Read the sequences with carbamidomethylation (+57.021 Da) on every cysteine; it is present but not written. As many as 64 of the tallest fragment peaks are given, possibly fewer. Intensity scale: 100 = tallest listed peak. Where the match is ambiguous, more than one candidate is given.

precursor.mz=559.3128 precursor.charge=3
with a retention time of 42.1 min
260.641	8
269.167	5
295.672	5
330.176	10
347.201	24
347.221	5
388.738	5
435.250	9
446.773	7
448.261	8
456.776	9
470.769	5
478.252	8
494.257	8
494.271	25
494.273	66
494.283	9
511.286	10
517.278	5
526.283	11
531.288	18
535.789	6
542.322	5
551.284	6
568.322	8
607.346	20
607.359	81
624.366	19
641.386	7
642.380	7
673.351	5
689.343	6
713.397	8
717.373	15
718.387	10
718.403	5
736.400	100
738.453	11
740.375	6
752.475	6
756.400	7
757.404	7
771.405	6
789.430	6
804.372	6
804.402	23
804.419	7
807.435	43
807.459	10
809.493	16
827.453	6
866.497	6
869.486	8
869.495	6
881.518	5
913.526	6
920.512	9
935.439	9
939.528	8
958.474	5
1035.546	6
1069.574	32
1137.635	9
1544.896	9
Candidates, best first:
1. MGKKPVDLAEIFTAR (prob. 99%)
Modified residues: none
Theoretical neutral mass: 1674.9127 Da
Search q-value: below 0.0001
Precursor neutral mass: 1674.917 Da
Fragment matches: 295.672 y5-NH3++; 330.176 y3-NH3; 347.201 y3; 435.250 b8++; 470.769 b9++; 494.273 y4; 526.283 b10-H2O++; 542.322 b5; 607.359 y5; 624.366 b6-NH3; 641.386 b6; 718.387 y6-H2O; 736.400 y6; 756.400 b7; 789.430 y7-H2O; 807.435 y7; 869.495 b8; 920.512 y8; 1035.546 y9; 1069.574 b10; 1544.896 y14

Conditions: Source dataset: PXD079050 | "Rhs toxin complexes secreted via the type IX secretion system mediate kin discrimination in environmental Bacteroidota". Derived from Chryseobacterium nematophagum. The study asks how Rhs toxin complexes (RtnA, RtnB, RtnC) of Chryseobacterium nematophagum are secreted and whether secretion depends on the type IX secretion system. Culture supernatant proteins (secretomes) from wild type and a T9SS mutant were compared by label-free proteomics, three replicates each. Sample conditions: material: culture supernatant (secreted proteins); genotype: wild type; time: overnight culture; extract: TCA precipitation. Protease for the digest: trypsin. Instrument used: timsTOF HT.